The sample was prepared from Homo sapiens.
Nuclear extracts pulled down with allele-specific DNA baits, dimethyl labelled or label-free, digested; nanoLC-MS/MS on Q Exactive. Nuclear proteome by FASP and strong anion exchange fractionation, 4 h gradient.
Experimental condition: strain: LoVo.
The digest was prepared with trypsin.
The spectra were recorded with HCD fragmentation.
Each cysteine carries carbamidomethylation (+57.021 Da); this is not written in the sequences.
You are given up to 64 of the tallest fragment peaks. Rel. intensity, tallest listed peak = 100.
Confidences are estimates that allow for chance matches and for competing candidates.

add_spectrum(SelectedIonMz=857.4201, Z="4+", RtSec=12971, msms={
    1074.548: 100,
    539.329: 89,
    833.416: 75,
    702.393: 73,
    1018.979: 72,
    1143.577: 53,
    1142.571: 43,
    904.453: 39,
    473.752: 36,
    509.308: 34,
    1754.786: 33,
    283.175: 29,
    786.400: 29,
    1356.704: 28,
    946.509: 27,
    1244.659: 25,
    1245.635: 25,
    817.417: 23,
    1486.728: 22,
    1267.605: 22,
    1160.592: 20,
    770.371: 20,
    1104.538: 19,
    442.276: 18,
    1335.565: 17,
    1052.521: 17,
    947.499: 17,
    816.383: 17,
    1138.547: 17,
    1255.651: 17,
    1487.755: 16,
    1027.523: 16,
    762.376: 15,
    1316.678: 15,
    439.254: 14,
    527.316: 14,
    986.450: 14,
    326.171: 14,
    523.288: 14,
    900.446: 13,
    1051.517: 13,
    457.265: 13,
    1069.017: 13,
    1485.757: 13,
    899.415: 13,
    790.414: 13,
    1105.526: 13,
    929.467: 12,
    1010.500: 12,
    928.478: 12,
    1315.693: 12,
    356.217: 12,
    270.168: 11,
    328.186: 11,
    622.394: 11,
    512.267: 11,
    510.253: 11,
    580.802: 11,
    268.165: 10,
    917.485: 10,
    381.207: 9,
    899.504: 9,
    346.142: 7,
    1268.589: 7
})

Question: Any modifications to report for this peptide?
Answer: Yes. What should be reported: carbamylation on the N-terminus.

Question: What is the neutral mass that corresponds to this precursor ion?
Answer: That works out to 3425.651 Da: (m/z − 1.00728) × 4.

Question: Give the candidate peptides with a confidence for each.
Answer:
* (carb)-FLKSGDAAIVDMVPGKPMCVESFSDYPPLGR (0.99)

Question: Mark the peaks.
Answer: y4 442.28, y5 539.33, y5^2+ 270.17, y6 702.39, y7 817.42, y8 904.45, y9 1051.52, y10 1138.55, y11 1267.61, y15 1754.79, y18^2+ 1018.98, b7 762.38, b8 833.42, b9^2+ 473.75, b10^2+ 523.29, b11 1160.59, b11^2+ 580.80, b14 1487.76, b8-17 816.38, b9-18 928.48, b9-17 929.47, b11-18 1142.57, b11-17 1143.58, int(PLG) 268.17, int(PGK) 283.18, int(IVD) 328.19, int(VDM) 346.14

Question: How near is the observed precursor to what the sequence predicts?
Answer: m/z calculated: 857.4187. Resulting error: +1.6 ppm.

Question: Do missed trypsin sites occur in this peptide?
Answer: 1 in total, after K3.